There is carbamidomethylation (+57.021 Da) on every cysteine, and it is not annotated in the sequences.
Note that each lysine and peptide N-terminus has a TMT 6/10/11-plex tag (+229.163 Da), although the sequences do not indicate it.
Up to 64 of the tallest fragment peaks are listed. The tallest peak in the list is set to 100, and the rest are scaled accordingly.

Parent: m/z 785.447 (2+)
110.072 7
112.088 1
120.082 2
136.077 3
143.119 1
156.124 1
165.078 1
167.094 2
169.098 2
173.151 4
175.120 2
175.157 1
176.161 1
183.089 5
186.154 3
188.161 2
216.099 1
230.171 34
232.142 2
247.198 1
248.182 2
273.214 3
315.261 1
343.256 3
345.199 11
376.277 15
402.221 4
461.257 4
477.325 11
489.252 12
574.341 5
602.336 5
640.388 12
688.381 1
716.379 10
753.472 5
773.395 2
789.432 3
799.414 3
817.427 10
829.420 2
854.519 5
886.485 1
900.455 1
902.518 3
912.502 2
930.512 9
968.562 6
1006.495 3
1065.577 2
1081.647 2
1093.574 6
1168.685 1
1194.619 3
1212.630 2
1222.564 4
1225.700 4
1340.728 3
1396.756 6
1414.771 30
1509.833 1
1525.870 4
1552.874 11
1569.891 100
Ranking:
1. DGSINTLYTK, very high
Modifications: only the fixed ones
Bond coverage: 9 of 9
Species: Cupriavidus necator
Peaks accounted for:
376.277: y1
477.325: y2
640.388: y3
753.472: y4
854.519: y5
968.562: y6
1081.647: y7
1168.685: y8
1225.700: y9
345.199: b1
402.221: b2
489.252: b3
602.336: b4
716.379: b5
817.427: b6
930.512: b7
1093.574: b8
1194.619: b9
799.414: b6-H2O
912.502: b7-H2O
461.257: a3
574.341: a4
688.381: a5
789.432: a6
902.518: a7
1065.577: a8
1569.891: precursor
136.077: imm(Y)
230.171: tag ion

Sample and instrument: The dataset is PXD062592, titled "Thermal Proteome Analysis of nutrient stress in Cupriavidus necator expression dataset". Species sampled: Cupriavidus necator H16. Proteins were cut into peptides with trypsin. Source instrument: Q Exactive. Where isotope peaks gave a fragment's charge, it was converted to its singly charged m/z.